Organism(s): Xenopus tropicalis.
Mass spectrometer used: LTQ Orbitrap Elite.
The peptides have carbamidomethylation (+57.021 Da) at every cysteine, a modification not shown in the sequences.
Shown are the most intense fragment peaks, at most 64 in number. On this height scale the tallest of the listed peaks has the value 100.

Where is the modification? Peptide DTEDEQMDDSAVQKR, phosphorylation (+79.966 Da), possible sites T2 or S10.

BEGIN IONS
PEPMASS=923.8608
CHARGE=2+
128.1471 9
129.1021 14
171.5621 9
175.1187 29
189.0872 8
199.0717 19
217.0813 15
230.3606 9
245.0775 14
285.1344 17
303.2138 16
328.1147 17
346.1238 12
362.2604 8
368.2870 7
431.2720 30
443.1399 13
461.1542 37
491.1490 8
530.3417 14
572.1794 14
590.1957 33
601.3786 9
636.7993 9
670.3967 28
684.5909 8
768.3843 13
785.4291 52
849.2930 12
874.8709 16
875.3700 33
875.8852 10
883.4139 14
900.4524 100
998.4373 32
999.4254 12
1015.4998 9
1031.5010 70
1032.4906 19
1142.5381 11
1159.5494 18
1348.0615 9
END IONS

On the basis of b4 at 461.1542, b5 at 590.1957 and y8 at 998.4373, the site that fits is S10, not T2. The site of modification is S10; the peptide is DTEDEQMDDS(+79.97)AVQKR.

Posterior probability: 99%
What each peak is: 175.1187 = y1 | 189.0872 = a2 | 199.0717 = b2-H2O | 217.0813 = b2 | 245.0775 = internal ED | 303.2138 = y2 | 328.1147 = b3-H2O | 346.1238 = b3 | 431.2720 = y3 | 443.1399 = b4-H2O | 461.1542 = b4 | 530.3417 = y4 | 572.1794 = b5-H2O | 590.1957 = b5 | 601.3786 = y5 | 670.3967 = y6-H3PO4 | 768.3843 = y6 | 785.4291 = y7-H3PO4 | 849.2930 = b7 | 874.8709 = precursor-H3PO4 2+ | 883.4139 = y7 | 900.4524 = y8-H3PO4 | 998.4373 = y8 | 999.4254 = y8 isotope | 1031.5010 = y9-H3PO4 | 1032.4906 = y9-H3PO4 isotope | 1159.5494 = y10-H3PO4